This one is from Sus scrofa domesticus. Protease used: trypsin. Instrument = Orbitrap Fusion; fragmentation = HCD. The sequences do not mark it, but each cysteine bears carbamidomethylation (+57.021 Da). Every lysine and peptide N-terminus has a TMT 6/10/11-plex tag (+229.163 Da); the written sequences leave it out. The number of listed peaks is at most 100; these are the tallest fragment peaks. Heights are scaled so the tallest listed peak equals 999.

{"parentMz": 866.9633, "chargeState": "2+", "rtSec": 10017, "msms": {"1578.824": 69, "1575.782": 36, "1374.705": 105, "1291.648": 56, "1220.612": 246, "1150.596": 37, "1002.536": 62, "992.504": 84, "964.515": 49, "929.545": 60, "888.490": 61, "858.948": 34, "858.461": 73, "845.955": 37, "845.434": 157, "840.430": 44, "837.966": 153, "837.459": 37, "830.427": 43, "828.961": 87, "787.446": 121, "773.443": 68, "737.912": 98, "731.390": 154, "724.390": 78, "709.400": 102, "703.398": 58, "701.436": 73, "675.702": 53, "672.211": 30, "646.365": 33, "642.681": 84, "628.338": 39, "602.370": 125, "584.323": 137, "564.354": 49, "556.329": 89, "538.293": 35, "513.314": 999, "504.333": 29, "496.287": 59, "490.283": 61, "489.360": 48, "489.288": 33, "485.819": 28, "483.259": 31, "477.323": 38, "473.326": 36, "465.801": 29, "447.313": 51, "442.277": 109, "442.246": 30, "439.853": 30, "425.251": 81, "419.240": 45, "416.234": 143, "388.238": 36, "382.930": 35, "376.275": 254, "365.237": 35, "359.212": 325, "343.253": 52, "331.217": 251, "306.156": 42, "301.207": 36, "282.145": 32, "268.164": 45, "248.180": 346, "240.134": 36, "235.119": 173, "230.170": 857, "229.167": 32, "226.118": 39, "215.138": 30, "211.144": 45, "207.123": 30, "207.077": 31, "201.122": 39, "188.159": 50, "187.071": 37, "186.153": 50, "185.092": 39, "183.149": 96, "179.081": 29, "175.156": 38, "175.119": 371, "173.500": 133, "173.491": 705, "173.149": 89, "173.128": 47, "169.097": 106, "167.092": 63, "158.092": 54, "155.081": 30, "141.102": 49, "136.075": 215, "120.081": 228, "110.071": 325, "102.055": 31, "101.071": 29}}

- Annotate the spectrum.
  - y1, 175.119
- y4, 442.277
- y5, 513.314
- y6, 628.338
- y8, 888.490
- y9, 1002.536
- y13, 1374.705
- b1, 359.212
- b2, 416.234
- b4, 584.323
- b5, 731.390
- b6, 845.434
- b7, 992.504
- b9, 1220.612
- b10, 1291.648
- y1-NH3, 158.092
- y4-NH3, 425.251
- y5-NH3, 496.287
- a1, 331.217
- a2, 388.238
- a4, 556.329
- a5, 703.398
- int(GPA), 226.118
- int(APA), 240.134
- int(PAV), 268.164
- Imm-E, 102.055
- Imm-F, 120.081
- intact tag, 230.170

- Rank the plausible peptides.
  EGPAFNFLDAPAVR (firm)

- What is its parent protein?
  Pyruvate dehydrogenase E1 component subunit beta (PDHB, A0A8D1B2N4), residues 312 to 325.

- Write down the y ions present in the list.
  y1, y4, y5, y6, y8, y9 and y13.

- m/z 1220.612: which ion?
  m/z 1220.612 is identified as b9, representing the first 9 residues (EGPAFNFLD), charge 1+.

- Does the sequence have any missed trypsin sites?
  Zero missed sites.